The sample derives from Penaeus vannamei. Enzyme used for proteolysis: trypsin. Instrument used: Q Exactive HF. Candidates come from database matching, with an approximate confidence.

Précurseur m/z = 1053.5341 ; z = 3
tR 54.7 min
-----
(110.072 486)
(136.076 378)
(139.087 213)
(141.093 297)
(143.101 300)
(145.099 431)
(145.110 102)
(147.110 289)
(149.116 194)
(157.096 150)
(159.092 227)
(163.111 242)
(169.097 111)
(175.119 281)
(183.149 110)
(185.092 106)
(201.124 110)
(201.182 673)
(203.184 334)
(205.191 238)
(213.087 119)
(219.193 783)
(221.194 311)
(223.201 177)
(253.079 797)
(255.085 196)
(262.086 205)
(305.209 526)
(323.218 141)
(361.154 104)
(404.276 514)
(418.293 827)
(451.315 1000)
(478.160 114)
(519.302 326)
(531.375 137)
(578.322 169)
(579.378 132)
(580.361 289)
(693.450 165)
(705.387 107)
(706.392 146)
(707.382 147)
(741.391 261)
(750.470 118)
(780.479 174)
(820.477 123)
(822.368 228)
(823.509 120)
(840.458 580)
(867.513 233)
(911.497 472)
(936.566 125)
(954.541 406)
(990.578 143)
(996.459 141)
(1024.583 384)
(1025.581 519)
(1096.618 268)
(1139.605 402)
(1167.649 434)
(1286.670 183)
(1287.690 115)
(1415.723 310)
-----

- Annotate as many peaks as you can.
  y1+ at 451.315; y2+ at 580.361; y3+ at 693.450; y4+ at 780.479; y5+ at 867.513; y6+ at 954.541; y7+ at 1025.581; y8+ at 1096.618; y9+ at 1167.649; b1+ at 418.293; b2+ at 578.322; b3+ at 741.391; b4+ at 840.458; b5+ at 911.497; b6+ at 1024.583; b7+ at 1139.605; b8+ at 1286.670; b9+ at 1415.723; SL internal at 201.124; M[+15.9949]N internal at 262.086; M[+15.9949]NV internal at 361.154; SEM[+15.9949]N internal at 478.160; immonium Y at 136.076

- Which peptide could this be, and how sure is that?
  [+304.2054]-LC[+57.0215]YVALDFESEM[+15.9949]NVAAASSSLEK[+304.2054]
Assignment confidence: 99%
Competing matches: none found

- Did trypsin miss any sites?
  None were missed.

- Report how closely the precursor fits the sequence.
  Calculated m/z: 1053.5330; error: +1.0 ppm.

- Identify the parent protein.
  Slow-type skeletal muscle actin 10 (A0A2H4V3D6), residues 217 to 239; number of other genes with the same peptide: 5.